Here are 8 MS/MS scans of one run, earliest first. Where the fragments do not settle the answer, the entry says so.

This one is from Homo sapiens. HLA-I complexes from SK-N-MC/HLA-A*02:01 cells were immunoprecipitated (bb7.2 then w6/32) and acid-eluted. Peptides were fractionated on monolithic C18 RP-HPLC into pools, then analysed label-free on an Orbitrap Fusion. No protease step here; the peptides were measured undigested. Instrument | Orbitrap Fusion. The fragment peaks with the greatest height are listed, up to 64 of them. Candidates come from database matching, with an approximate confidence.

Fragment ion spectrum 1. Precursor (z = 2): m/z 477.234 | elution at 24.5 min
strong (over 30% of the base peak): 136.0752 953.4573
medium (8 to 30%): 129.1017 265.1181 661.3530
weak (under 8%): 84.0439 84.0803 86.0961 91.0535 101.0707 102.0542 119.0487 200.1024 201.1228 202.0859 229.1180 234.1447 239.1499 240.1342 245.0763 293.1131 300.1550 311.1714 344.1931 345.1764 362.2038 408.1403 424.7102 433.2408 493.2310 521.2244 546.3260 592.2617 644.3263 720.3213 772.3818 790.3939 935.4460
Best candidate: YEDIAQKS (0.99)
Calculated mass: 952.4502 Da | Intensity explained: 91% | Order not shown by the fragments: none
Peaks accounted for:
* 84.0439 = Imm-E-H2O
* 84.0803 = Imm-K-NH3
* 86.0961 = Imm-L/I
* 101.0707 = Imm-Q
* 102.0542 = Imm-E
* 136.0752 = Imm-Y
* 200.1024 = internal-AQ
* 201.1228 = internal-DI-CO
* 229.1180 = internal-DI
* 234.1447 = y2+
* 245.0763 = internal-ED
* 265.1181 = a2+
* 293.1131 = b2+
* 300.1550 = internal-DIA
* 344.1931 = y3-H2O+
* 345.1764 = y3-NH3+
* 362.2038 = y3+
* 408.1403 = b3+
* 424.7102 = b7++
* 433.2408 = y4+
* 493.2310 = a4+
* 521.2244 = b4+
* 546.3260 = y5+
* 592.2617 = b5+
* 644.3263 = y6-NH3+
* 661.3530 = y6+
* 720.3213 = b6+
* 772.3818 = y7-H2O+
* 790.3939 = y7+
* 953.4573 = prec+

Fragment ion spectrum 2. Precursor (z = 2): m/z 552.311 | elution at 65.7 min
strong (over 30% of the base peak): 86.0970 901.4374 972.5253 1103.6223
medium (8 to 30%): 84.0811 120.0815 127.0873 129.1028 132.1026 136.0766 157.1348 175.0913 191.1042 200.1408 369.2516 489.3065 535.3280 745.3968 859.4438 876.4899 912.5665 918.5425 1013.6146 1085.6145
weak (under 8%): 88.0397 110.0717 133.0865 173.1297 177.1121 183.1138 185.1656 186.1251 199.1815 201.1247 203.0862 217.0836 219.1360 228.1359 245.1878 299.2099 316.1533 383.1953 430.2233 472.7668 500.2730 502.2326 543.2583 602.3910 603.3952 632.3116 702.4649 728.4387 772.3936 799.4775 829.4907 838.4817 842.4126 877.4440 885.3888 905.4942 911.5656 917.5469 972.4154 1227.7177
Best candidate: NIM[+15.9949]KEINLL (0.90)
Calculated mass: 1102.6056 Da | Intensity explained: 43% | Order not shown by the fragments: N1-I2, M3-E5
Peaks accounted for:
* 84.0811 = Imm-K-NH3
* 86.0970 = Imm-L/I
* 132.1026 = y1+
* 200.1408 = a2+
* 228.1359 = b2+
* 245.1878 = y2+
* 430.2233 = b7++
* 632.3116 = b5+
* 745.3968 = b6+
* 842.4126 = b7-NH3+
* 859.4438 = b7+
* 876.4899 = y7+
* 972.5253 = b8+
* 1103.6223 = prec+

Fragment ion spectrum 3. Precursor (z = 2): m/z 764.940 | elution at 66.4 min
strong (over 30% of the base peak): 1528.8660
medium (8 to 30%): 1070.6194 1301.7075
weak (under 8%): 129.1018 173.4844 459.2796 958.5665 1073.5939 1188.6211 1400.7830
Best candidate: KVIDDTNITRLQL (0.90)
Calculated mass: 1527.8621 Da | Intensity explained: 89% | Order not shown by the fragments: T6-L13
Peaks accounted for:
* 958.5665 = y8+
* 1073.5939 = y9+
* 1188.6211 = y10+
* 1301.7075 = y11+
* 1400.7830 = y12+
* 1528.8660 = prec+

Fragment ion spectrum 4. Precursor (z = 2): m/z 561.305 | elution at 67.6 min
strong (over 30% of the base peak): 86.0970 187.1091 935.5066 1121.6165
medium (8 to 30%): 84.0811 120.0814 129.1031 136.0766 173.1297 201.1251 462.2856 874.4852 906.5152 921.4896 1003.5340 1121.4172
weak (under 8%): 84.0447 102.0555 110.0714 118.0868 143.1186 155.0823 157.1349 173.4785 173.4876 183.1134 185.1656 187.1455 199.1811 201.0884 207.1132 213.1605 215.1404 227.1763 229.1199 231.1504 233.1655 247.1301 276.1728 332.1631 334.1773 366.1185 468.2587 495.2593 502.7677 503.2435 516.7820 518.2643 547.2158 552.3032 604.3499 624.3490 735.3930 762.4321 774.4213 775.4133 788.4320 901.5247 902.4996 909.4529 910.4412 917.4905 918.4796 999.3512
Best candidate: SLFKQPSFPA (0.95)
Calculated mass: 1120.5917 Da | Intensity explained: 50% | Order not shown by the fragments: S1-L2, K4-Q5, P6-S7
Peaks accounted for:
* 84.0447 = Imm-Q-NH3
* 84.0811 = Imm-K-NH3
* 86.0970 = Imm-L/I
* 120.0814 = Imm-F
* 173.1297 = a2+
* 183.1134 = b2-H2O+
* 187.1091 = y2+
* 201.1251 = b2+
* 276.1728 = internal-FK
* 332.1631 = internal-PSF
* 334.1773 = y3+
* 468.2587 = b8++
* 516.7820 = b9++
* 518.2643 = y5+
* 552.3032 = prec-H2O++
* 604.3499 = b5+
* 774.4213 = y7+
* 788.4320 = b7+
* 917.4905 = b8-H2O+
* 918.4796 = b8-NH3+
* 921.4896 = y8+
* 935.5066 = b8+

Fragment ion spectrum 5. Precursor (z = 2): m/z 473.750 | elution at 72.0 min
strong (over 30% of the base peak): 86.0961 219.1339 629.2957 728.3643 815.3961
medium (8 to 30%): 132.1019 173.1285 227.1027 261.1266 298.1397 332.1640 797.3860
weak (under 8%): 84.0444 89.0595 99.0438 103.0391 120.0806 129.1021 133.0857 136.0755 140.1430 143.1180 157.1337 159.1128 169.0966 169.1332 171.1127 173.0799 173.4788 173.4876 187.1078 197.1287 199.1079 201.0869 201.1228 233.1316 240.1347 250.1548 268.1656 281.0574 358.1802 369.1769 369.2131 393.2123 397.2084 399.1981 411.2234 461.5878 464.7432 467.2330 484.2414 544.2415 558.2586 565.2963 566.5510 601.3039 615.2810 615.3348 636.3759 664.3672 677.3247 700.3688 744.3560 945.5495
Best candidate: no confident match

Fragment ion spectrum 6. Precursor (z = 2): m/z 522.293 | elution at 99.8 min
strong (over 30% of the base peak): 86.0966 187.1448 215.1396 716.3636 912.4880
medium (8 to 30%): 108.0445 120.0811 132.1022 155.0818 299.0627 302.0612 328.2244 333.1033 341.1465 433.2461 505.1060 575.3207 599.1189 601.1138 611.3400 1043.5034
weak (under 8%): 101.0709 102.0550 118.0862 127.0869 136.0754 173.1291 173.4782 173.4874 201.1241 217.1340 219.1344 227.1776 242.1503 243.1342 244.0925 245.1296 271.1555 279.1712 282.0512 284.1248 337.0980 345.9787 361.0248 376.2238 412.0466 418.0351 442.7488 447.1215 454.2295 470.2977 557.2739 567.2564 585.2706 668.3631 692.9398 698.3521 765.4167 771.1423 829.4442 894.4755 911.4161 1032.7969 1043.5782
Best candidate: ITLGEPPGFL (0.80)
Peaks accounted for:
* 86.0966 = Imm-L/I
* 102.0550 = Imm-E
* 120.0811 = Imm-F
* 127.0869 = internal-PG-CO
* 132.1022 = y1+
* 155.0818 = internal-PG
* 187.1448 = a2+
* 215.1396 = b2+
* 279.1712 = y2+
* 284.1248 = internal-GEP
* 328.2244 = b3+
* 433.2461 = y4+
* 611.3400 = b6+
* 698.3521 = y7-H2O+
* 716.3636 = y7+
* 765.4167 = b8+
* 829.4442 = y8+
* 894.4755 = b9-H2O+
* 912.4880 = b9+
* 1043.5782 = prec+

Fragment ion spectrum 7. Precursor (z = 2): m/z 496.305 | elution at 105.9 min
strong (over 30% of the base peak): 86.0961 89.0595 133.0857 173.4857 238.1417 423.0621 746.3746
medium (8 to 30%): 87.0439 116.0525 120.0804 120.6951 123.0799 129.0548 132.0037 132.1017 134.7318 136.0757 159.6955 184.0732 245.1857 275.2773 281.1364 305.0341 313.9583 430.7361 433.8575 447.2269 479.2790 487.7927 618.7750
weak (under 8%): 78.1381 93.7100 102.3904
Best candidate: none found

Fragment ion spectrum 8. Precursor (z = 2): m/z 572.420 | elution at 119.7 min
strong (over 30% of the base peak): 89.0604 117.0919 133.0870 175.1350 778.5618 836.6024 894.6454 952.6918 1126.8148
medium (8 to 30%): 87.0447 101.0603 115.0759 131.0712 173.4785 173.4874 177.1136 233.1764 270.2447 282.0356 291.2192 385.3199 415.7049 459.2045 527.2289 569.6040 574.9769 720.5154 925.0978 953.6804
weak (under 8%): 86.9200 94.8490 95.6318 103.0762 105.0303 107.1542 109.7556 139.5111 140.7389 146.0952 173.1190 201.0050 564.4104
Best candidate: not identified